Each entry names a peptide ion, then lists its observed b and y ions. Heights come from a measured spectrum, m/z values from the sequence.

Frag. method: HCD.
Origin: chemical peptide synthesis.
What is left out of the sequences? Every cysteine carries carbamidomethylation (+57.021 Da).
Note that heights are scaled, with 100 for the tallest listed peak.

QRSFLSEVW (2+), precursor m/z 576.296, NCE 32
848.426,100 b7;
205.097,45 y1;
947.495,35 b8;
304.166,12 y2;
632.352,11 b5;
719.383,9 b6;
519.267,4 b4;
424.717,2 b7++;
285.167,2 b2;
360.195,1 b6++;
372.199,1 b3;
316.679,1 b5++;
474.251,1 b8++;
260.137,1 b4++

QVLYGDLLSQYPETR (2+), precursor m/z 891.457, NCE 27
880.416,100 y7;
1278.632,85 y11;
502.262,79 y4;
1441.696,66 y12;
228.134,56 b2;
1554.780,53 y13;
993.500,52 y8;
665.325,44 y5;
341.218,43 b3;
1106.584,28 y9;
793.384,24 y6;
1221.611,20 y10;
276.167,14 y2;
789.414,11 b7;
777.894,10 y13++;
504.282,9 b4;
902.498,8 b8;
676.330,7 b6;
721.352,6 y12++;
405.209,6 y3;
1280.652,5 b11;
175.119,5 y1;
1117.589,4 b10;
989.530,3 b9;
561.303,3 b5;
1653.848,2 y14;
827.428,1 y14++;
639.820,1 y11++

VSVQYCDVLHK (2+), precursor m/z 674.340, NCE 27
934.445,100 y7;
581.290,69 y9++;
624.806,51 y10++;
1062.504,48 y8;
771.382,44 y6;
187.108,33 b2;
531.755,33 y8++;
284.172,25 y2;
1161.572,16 y9;
397.256,15 y3;
414.235,13 b4;
147.113,12 y1;
611.351,11 y5;
496.324,10 y4;
1248.604,8 y10;
1201.567,6 b10;
286.176,5 b3;
577.298,5 b5;
852.356,4 b7;
467.726,3 y7++;
951.424,2 b8;
1064.508,2 b9;
601.287,2 b10++;
737.329,1 b6

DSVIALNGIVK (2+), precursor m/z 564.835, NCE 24
714.451,100 y7;
827.535,82 y8;
302.135,47 b3;
643.414,38 y6;
415.219,19 b4;
530.330,16 y5;
203.066,14 b2;
486.256,10 b5;
414.271,10 y8++;
147.113,8 y1;
463.805,7 y9++;
926.603,7 y9;
416.287,5 y4;
246.181,5 y2;
599.340,3 b6;
359.265,1 y3;
982.557,1 b10

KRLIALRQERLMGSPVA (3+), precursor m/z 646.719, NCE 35
827.477,100 y15++;
286.176,68 y3;
426.301,54 b7++;
554.851,31 b9++;
285.203,29 b2;
770.935,23 y14++;
783.475,22 b13++;
189.123,16 y2;
830.455,16 y8;
1087.556,14 y10;
622.332,11 y11++;
695.493,10 b6;
875.517,8 b15++;
714.393,7 y13++;
632.902,6 b10++;
348.250,5 b6++;
490.330,5 b8++

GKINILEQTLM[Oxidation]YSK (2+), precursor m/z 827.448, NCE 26
1128.561,100 y9;
1015.477,60 y8;
526.335,53 b5;
1355.688,43 y11;
186.124,42 b2;
886.434,32 y7;
639.419,28 b6;
299.208,28 b3;
544.244,25 y4;
1241.645,22 y10;
397.208,22 y3;
758.375,21 y6;
1468.772,17 y12;
768.461,16 b7;
234.145,16 y2;
413.251,14 b4;
1110.652,12 b10;
657.328,12 y5;
896.520,11 b8;
1257.687,10 b11;
147.113,5 y1;
734.889,5 y12++;
629.347,4 b11++;
997.568,4 b9;
754.395,3 b13++;
798.937,3 y13++

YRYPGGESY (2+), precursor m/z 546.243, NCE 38
182.081,100 y1;
823.373,52 b7;
269.113,46 y2;
320.172,34 b2;
694.331,33 b6;
483.235,20 b3;
637.309,13 b5;
910.405,9 b8;
347.669,2 b6++;
928.416,2 y8;
580.288,1 b4;
319.158,1 b5++;
412.190,1 b7++;
772.315,1 y7;
455.706,1 b8++

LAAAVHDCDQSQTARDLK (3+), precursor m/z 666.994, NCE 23
870.392,100 b16++;
787.355,49 y13++;
260.197,49 y2;
907.926,36 y16++;
661.312,35 y11++;
836.889,28 y14++;
872.408,16 y15++;
523.783,11 y9++;
926.934,11 b17++;
185.128,11 b2;
718.825,11 y12++;
256.166,9 b3;
327.203,8 b4;
943.445,8 y17++;
426.271,6 b5;
953.415,6 b9;
147.113,6 y1;
563.330,5 b6;
703.410,4 y6;
678.357,4 b7;
352.208,2 y6++

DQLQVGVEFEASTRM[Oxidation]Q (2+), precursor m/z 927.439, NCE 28
244.093,100 b2;
1270.573,85 y11;
357.177,58 b3;
1114.483,57 y9;
147.076,55 y1;
485.235,50 b4;
584.304,35 b5;
709.330,32 y6;
985.441,30 y8;
1369.642,27 y12;
638.293,20 y5;
838.372,19 y7;
869.436,15 b8;
641.325,14 b6;
1497.700,14 y13;
1213.552,13 y10;
551.261,11 y4;
749.354,10 y13++;
450.213,8 y3;
685.324,8 y12++;
294.112,7 y2